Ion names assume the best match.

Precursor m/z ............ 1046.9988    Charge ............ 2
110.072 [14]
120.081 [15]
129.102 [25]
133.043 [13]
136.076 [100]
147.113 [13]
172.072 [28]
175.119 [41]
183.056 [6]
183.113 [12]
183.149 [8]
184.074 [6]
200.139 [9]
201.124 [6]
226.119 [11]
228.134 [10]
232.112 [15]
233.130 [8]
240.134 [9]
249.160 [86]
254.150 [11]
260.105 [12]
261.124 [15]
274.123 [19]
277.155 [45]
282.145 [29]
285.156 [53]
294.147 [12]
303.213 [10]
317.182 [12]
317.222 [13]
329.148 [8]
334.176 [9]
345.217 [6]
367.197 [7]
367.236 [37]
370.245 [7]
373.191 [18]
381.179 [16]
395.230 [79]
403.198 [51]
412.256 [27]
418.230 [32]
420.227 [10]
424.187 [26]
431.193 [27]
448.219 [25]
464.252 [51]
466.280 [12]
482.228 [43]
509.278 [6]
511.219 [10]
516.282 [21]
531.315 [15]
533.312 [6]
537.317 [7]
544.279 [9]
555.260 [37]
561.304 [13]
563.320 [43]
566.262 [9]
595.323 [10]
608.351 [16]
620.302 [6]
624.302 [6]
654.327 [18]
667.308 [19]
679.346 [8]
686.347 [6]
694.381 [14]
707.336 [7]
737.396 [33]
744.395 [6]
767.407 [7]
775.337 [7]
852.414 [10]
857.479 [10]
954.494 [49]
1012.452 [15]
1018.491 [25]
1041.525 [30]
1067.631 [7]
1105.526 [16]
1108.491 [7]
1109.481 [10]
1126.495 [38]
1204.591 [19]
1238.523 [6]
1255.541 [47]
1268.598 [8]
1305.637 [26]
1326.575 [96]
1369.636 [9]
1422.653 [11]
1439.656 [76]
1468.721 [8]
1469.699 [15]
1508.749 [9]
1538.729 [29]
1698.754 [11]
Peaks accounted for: {"147.113": "y1", "294.147": "y2", "381.179": "y3", "482.228": "y4", "1018.491": "y8", "1105.526": "y9", "1268.598": "y10", "1369.636": "y11", "277.155": "b2", "334.176": "b3", "448.219": "b4", "561.304": "b5", "129.102": "y1-H2O", "317.182": "y3-CH4SO", "418.230": "y4-CH4SO", "531.315": "y5-CH4SO", "694.381": "y6-CH4SO", "954.494": "y8-CH4SO", "1041.525": "y9-CH4SO", "1204.591": "y10-CH4SO", "1305.637": "y11-CH4SO", "431.193": "b4-NH3", "544.279": "b5-NH3", "707.336": "b6-NH3", "249.160": "a2", "420.227": "a4", "533.312": "a5", "285.156": "int. IGN", "424.187": "int. PYY", "511.219": "int. YSPY", "136.076": "Imm-Y"}
Rank 1: YIGNLYTYSPYYITSM[Oxidation]K - 0.99
PTMs: oxidation on M16
Molecular formula: C99H141N19O29S
Precursor neutral mass: 2091.983 Da

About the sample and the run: Species in the dataset: Spodoptera frugiperda and Trichoplusia ni. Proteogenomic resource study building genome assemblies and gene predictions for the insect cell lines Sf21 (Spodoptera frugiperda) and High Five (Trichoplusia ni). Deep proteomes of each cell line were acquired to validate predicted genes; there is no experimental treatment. Sample conditions: strain: Sf21; material: cells; extract: tryptic peptides, high pH reversed-phase prefractionated; method: MaxQuant Andromeda peak list, HCD FTMS. The protease here was trypsin. Fragment m/z values are singly charged equivalents where a charge could be assigned, and as recorded otherwise.